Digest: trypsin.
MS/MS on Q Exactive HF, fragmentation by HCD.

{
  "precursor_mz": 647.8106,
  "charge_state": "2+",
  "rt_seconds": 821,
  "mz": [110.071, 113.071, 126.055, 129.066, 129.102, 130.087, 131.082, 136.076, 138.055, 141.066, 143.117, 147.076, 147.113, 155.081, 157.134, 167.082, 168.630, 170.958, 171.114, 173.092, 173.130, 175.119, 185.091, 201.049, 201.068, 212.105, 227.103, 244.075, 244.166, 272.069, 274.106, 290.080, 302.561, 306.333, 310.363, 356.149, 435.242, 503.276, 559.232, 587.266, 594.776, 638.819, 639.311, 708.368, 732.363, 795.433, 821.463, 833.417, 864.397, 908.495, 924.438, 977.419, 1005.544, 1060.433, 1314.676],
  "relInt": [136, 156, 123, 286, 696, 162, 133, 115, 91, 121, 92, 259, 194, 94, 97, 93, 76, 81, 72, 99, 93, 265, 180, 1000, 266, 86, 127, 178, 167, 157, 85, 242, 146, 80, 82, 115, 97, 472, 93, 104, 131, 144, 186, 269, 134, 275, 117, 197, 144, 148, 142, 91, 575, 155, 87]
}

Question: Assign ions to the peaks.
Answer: 129.102 y1-H2O+ | 130.087 y1-NH3+ | 147.113 y1+ | 272.069 b2-H2O+ | 290.080 b2+ | 435.242 y3+ | 503.276 y9++ | 708.368 y6+ | 821.463 y7+ | 908.495 y8+ | 1005.544 y9+

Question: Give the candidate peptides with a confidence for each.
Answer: EC(cam)PSLTTAC(cam)KK
Posterior probability: 0.99

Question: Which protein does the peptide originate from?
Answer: Uncharacterized protein (GEV33_005744, A0A8J6LCC4), residues 35 to 45.

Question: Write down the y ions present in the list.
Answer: y1, y3, y6, y7, y8 and y9.

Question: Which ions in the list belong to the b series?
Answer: b2.

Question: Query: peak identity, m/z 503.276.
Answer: The identity of the m/z 503.276 peak is y9++: the last 9 residues (PSLTTACKK), charge 2+.